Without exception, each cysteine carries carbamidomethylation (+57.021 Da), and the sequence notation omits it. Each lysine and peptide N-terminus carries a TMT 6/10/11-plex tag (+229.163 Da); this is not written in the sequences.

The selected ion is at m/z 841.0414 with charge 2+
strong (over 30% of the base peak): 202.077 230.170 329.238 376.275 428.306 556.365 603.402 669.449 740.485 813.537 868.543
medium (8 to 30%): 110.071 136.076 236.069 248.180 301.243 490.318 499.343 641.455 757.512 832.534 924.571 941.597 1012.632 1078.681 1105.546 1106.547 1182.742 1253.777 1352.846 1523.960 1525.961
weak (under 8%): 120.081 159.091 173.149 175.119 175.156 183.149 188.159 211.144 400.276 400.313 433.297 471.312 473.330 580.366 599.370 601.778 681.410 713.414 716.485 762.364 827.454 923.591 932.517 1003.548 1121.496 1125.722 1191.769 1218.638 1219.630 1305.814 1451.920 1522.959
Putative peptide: VVAGLAQPILNK, leaning / VVAGLAQPLLNK, doubtful
These differ only by I and L, which have the same mass.
Observed mass: 1680.068 Da
What each peak is under the best match:
183.15  internal-PI-CO
211.14  internal-PI
230.17  whole tag
301.24  a1
329.24  b1
376.28  y1
400.31  a2
428.31  b2
490.32  y2
499.34  b3
556.37  b4
603.40  y3
641.46  a5
669.45  b5
716.49  y4
740.49  b6
813.54  y5
832.53  prec-NH3^2+
868.54  b7
924.57  y6-NH3
941.60  y6
1012.63  y7
1078.68  b9
1125.72  y8
1182.74  y9
1191.77  b10
1253.78  y10
1305.81  b11
1352.85  y11

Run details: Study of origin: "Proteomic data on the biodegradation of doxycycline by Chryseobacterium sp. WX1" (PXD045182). This one is from Chryseobacterium sp. P567. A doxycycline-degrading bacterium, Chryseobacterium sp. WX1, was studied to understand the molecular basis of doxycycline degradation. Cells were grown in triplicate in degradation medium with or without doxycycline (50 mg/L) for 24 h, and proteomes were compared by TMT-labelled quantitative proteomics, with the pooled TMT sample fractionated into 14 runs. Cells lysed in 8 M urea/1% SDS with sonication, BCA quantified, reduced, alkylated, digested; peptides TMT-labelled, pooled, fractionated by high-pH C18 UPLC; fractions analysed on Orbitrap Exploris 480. Recorded for this sample: strain: WX1; material: cells; time: 24 h; medium: doxycycline degradation medium. Proteins were cut into peptides with trypsin. Measured on Orbitrap Exploris 480 (HCD).